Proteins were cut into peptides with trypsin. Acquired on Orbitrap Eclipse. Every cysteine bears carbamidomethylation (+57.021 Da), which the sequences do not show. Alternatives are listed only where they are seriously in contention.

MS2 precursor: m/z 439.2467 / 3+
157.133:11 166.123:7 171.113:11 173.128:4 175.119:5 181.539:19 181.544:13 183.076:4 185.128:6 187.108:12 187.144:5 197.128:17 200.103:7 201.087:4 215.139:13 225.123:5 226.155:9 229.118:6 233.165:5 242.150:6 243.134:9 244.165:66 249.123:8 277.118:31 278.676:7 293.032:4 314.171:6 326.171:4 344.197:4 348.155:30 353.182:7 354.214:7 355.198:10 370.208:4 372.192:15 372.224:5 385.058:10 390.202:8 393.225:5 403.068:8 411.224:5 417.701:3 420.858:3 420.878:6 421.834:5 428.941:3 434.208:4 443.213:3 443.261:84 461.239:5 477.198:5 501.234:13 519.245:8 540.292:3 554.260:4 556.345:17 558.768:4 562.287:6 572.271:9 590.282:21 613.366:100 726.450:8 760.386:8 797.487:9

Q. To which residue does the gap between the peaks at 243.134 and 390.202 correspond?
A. With a residue mass of 147.068, phenylalanine (F) matches the gap of 147.068.

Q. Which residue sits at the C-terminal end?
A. It is lysine (K).

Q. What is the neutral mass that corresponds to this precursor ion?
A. The m/z less the proton mass (1.00728), all multiplied by 3, is 1314.718 Da.

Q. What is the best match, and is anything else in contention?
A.
#1 ELFEALGIAQPK [99%]

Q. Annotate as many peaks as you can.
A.
m/z 244.165: y_2 +PK
m/z 372.224: y_3 +Q
m/z 443.261: y_4 +A
m/z 556.345: y_5 +I
m/z 278.676: y_5(2+)
m/z 613.366: y_6 +G
m/z 726.450: y_7 +L
m/z 797.487: y_8 +A
m/z 243.134: b_2 +EL
m/z 390.202: b_3 +F
m/z 519.245: b_4 +E
m/z 590.282: b_5 +A
m/z 760.386: b_7 +LG
m/z 226.155: y_2-18
m/z 354.214: y_3-18
m/z 355.198: y_3-17
m/z 225.123: b_2-18
m/z 372.192: b_3-18
m/z 501.234: b_4-18
m/z 572.271: b_5-18
m/z 215.139: a_2
m/z 562.287: a_5
m/z 157.133: AL-28 internal
m/z 171.113: LG internal
m/z 183.076: EA-18 internal
m/z 185.128: AL internal
m/z 200.103: AQ internal
m/z 201.087: EA internal
m/z 242.150: ALG internal
m/z 249.123: FE-28 internal
m/z 277.118: FE internal
m/z 314.171: EAL internal
m/z 348.155: FEA internal
m/z 370.208: GIAQ internal
m/z 461.239: LFEA internal

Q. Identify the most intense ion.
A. Ion: y_6. m/z: 613.366. Corresponds to the last 6 residues (GIAQPK), charge 1+.

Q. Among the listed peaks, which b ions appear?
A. b2, b3, b4, b5 and b7.

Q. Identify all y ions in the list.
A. y2, y3, y4, y5, y6, y7 and y8.

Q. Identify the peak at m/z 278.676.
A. m/z 278.676 = y_5(2+); the last 5 residues (IAQPK), charge 2+.